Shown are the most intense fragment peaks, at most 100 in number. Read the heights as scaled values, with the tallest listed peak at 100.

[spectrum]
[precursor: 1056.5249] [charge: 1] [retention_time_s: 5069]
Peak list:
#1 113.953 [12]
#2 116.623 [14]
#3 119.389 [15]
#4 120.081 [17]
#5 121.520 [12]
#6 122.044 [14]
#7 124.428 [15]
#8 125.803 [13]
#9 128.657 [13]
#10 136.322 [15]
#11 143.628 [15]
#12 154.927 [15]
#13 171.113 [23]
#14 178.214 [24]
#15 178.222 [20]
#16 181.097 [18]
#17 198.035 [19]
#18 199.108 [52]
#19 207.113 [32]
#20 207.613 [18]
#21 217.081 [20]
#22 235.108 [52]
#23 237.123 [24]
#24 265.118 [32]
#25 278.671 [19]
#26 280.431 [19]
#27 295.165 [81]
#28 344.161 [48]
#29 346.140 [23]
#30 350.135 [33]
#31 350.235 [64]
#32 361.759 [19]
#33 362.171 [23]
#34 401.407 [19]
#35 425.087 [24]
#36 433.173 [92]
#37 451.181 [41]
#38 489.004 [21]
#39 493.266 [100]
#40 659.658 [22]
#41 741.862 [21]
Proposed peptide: SFDTIPTYL
Confidence: 0.99
Mods: none
Elemental formula: C50H73N9O16
Monoisotopic mass: 1055.5175 Da
Precursor mass error: +0.1 ppm
Matched intensity: 44%
Backbone bonds with an ion: 5 of 8
Protein: ATP-binding cassette sub-family G member 1 (ABCG1, P45844)
Protein positions: 585-593
Residues whose order the peaks leave open: S1-F2, P6-T7, Y8-L9
Peak assignments:
493.266  y4
433.173  b4-H2O
295.165  y2
235.108  b2
344.161  internal-PTY-H2O
451.181  b4
350.135  b3
207.113  a2
362.171  internal-PTY
120.081  F immonium

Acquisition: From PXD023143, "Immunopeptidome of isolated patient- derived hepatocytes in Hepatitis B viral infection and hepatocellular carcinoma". The sample was sourced from Homo sapiens. Sample conditions: extract: HLA-I bound peptides (immunoprecipitation). Enzyme: none (no digestion step). Acquired on Orbitrap Fusion Lumos with HCD.